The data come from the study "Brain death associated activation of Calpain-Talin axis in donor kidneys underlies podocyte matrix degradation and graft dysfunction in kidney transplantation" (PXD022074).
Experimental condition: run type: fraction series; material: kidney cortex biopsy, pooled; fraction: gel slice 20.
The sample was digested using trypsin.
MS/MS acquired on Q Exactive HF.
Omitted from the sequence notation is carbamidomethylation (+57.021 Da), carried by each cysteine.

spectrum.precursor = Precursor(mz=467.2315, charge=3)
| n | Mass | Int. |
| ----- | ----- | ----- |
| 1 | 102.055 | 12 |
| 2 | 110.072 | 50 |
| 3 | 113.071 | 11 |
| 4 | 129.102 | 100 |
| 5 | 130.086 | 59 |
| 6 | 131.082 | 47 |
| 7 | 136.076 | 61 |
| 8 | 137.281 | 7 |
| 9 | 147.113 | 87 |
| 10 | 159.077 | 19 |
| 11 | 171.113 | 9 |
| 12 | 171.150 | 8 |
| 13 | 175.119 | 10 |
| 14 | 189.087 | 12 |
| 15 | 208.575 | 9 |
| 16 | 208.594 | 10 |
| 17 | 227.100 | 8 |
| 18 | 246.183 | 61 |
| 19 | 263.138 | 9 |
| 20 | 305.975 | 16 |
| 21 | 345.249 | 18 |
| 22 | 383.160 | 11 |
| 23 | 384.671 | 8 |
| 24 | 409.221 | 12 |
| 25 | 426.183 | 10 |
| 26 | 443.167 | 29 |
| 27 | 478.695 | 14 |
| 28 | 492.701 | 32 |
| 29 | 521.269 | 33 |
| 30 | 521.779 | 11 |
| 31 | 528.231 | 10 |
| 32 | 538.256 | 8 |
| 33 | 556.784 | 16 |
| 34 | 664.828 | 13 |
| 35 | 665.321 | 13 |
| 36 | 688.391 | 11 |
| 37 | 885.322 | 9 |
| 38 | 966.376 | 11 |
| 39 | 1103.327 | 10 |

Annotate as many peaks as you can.
147.113 [y1], 246.183 [y2], 345.249 [y3], 521.269 [y8 2+], 556.784 [y9 2+], 664.828 [y11 2+], 159.077 [b2], 478.695 [b8 2+], 528.231 [b9 2+], 129.102 [y1-H2O], 130.086 [y1-NH3], 131.082 [a2], 263.138 [int(YV)], 102.055 [immonium E], 110.072 [immonium H], 136.076 [immonium Y]

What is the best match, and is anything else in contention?
ASEAHCHYVVVK (confident)

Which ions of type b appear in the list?
b2, b8 and b9.